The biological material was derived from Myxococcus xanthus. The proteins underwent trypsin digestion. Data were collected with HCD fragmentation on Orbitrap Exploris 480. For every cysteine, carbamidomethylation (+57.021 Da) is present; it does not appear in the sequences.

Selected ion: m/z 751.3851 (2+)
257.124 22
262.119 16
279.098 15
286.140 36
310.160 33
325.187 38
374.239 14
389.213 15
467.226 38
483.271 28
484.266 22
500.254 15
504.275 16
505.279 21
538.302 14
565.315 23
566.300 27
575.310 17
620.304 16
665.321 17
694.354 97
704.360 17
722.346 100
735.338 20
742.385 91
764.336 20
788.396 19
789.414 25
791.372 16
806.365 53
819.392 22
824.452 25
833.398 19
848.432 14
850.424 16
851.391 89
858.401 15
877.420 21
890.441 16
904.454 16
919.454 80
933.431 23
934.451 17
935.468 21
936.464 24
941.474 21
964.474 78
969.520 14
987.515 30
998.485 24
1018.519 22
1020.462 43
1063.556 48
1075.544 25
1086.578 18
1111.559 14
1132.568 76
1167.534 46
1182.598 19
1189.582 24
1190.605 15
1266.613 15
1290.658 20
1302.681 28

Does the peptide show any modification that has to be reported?
The answer is no.

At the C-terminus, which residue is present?
Lysine, i.e. K.

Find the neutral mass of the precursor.
The expression (m/z − 1.00728) × 2 evaluates to 1500.756 Da.

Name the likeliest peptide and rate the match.
QAGLGGVLADDMGLGK (99%)

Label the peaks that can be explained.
{"y4": 374.24, "y5 +M": 505.28, "y6 +D": 620.30, "y7 +D": 735.34, "y8 +A": 806.37, "y9 +L": 919.45, "y10 +V": 1018.52, "y11 +G": 1075.54, "y12 +G": 1132.57, "y14 +GL": 1302.68, "b3 +QAG": 257.12, "b6-NH3": 467.23, "b7-H2O": 565.32, "b7-NH3": 566.30, "b13-H2O": 1167.53, "p-H2O++": 742.39}

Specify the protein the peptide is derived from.
Helicase (BHS09_10710, A0AAE6KRM0), residues 581 to 596; the same sequence is also encoded elsewhere (other genes: 1).

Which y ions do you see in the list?
y4, y5, y6, y7, y8, y9, y10, y11, y12 and y14.

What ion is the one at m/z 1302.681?
It is y14 at m/z 1302.681: the last 14 residues (GLGGVLADDMGLGK), charge 1+.

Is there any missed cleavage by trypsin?
No, none.